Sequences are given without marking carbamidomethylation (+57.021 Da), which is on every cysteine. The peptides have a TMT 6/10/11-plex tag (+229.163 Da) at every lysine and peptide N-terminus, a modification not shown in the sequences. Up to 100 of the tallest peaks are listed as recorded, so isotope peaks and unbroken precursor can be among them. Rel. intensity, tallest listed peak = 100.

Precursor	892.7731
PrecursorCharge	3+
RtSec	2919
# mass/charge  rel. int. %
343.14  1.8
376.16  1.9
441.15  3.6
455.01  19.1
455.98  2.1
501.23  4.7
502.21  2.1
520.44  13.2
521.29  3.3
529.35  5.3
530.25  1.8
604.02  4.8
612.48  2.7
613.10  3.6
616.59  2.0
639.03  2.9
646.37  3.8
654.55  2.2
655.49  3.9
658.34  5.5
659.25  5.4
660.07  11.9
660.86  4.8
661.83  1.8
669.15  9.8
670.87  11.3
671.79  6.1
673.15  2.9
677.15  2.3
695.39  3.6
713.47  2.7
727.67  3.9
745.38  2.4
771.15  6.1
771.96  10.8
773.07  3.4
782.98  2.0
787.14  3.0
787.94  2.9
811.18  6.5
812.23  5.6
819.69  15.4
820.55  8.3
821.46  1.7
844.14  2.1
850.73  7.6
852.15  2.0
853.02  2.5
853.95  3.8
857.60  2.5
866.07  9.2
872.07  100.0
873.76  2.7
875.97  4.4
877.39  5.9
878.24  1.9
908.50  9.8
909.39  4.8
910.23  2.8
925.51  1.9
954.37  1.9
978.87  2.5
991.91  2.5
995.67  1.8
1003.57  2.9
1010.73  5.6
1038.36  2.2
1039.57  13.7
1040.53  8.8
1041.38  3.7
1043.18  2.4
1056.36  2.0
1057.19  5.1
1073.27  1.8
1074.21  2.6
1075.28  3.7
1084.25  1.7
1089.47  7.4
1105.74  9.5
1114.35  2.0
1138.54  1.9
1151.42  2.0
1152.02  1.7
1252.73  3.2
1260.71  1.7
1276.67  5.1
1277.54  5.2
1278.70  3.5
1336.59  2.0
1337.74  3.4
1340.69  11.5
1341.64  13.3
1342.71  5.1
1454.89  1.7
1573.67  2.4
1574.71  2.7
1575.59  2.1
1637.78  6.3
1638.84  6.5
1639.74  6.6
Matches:
1. LADELHMPSLPEM(ox)M(ox)FGDNVLR (0.99)
PTMs: oxidation on M13 and oxidation on M14
Molecular formula: C113[13C]4H187N28[15N]O36S3
Share of listed intensity explained: 28%
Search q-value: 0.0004
Precursor neutral mass: 2675.297 Da
Order not fixed by the main ion series: L1-D3, L5-H6, P8-L10, P11-R21
Fragment ions:
455.01 b6²⁺
520.44 b7²⁺
529.35 b3
530.25 b3 13C
658.34 b4
660.07 b10-H2O²⁺
669.15 b10²⁺
670.87 y11²⁺
819.69 y14²⁺
908.50 b6
909.39 b6 13C
1039.57 b7
1040.53 b7 13C
1340.69 y11
1637.78 y14
1638.84 y14 13C

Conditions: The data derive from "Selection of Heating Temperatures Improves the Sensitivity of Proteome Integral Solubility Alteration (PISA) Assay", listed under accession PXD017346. The sample originates from Homo sapiens. Conditions of this sample: material: cell line lysate. Digested with trypsin. Precursors were fragmented using CID; instrument: Orbitrap Fusion. Fragment masses are of low resolution, good to about 0.5 m/z.